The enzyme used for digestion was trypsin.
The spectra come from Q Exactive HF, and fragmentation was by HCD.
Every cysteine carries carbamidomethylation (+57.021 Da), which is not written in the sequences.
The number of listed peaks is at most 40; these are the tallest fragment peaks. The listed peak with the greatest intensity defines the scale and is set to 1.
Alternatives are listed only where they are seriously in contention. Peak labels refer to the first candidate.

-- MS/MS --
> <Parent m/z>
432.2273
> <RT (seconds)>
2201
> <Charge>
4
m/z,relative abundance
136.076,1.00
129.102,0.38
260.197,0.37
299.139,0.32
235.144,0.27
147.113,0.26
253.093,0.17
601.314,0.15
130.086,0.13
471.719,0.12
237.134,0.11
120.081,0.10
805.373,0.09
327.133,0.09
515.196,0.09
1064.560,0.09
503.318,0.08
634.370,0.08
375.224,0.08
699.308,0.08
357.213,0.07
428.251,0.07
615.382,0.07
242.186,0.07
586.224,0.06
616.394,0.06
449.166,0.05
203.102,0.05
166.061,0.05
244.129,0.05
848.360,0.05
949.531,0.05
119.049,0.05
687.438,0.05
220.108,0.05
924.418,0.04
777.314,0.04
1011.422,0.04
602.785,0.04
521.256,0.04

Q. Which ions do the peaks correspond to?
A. 147.113 y1 +K, 260.197 y2 +I, 375.224 y3 +D, 503.318 y4 +K, 687.438 y6 +AL, 949.531 y8 +FD, 1064.560 y9 +D, 601.314 y10++ +H, 924.418 b7, 129.102 y1-H2O, 130.086 y1-NH3, 242.186 y2-H2O, 357.213 y3-H2O, 235.144 a2, 237.134 VH internal, 244.129 KD internal, 253.093 HD internal, 299.139 YY-CO internal, 327.133 YY internal, 428.251 DALK internal, 449.166 DFDA internal, 120.081 immonium F, 136.076 immonium Y

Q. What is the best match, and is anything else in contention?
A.
- VYYVHDFDALKDIK (secure, 99%)

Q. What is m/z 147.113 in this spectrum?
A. m/z 147.113 is y1: the last residue (K), charge 1+.

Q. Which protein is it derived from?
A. Collagen type VI alpha 6 chain (COL6A6, A0A4X1UYQ5), residues 588 to 601 (not unique: other genes encoding it, 8).